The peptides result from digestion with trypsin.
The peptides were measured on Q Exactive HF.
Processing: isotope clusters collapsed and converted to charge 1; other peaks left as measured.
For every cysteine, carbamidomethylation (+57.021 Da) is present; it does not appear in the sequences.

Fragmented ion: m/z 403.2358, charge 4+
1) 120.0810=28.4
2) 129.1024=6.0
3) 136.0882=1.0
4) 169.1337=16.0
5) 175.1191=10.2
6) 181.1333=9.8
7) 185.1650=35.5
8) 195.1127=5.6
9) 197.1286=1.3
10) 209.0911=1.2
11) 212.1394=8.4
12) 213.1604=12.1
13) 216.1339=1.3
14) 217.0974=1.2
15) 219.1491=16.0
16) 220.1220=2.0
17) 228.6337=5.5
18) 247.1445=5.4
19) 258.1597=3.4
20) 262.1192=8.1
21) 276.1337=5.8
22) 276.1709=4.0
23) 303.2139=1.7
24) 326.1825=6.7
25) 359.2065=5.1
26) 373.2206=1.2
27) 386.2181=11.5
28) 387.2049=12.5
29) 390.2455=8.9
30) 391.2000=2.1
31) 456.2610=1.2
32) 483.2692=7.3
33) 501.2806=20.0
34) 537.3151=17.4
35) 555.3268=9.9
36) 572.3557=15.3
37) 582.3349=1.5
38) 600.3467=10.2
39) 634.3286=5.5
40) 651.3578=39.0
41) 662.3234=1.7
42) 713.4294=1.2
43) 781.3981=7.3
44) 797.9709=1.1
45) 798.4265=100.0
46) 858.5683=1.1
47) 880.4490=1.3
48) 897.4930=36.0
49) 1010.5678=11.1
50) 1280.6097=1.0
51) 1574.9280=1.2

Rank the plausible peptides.
  KFQPVIVFNFSKR, probability 99%

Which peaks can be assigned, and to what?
{"175.1191": "y1", "303.2139": "y2", "390.2455": "y3", "537.3151": "y4", "651.3578": "y5", "326.1825": "y5^2+", "798.4265": "y6", "897.4930": "y7", "555.3268": "y9^2+", "276.1709": "b2", "501.2806": "b4", "600.3467": "b5", "713.4294": "b6", "373.2206": "y3-NH3", "634.3286": "y5-NH3", "781.3981": "y6-NH3", "391.2000": "y6-NH3^2+", "258.1597": "b2-H2O", "386.2181": "b3-H2O", "387.2049": "b3-NH3", "483.2692": "b4-H2O", "582.3349": "b5-H2O", "572.3557": "a5", "169.1337": "internal PV-CO", "185.1650": "internal VI-CO", "197.1286": "internal PV", "213.1604": "internal VI", "216.1339": "internal SK", "219.1491": "internal VF-CO", "247.1445": "internal VF", "262.1192": "internal FN", "276.1337": "internal FQ", "120.0810": "Imm-F"}

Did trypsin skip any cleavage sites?
The missed-cleavage count is 2, with no cut after K1 and K12.

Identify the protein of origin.
ATP-dependent RNA helicase DOB1 (BJF96_g3877, A0AA44WN79), residues 427 to 439; number of other genes with the same peptide: 1.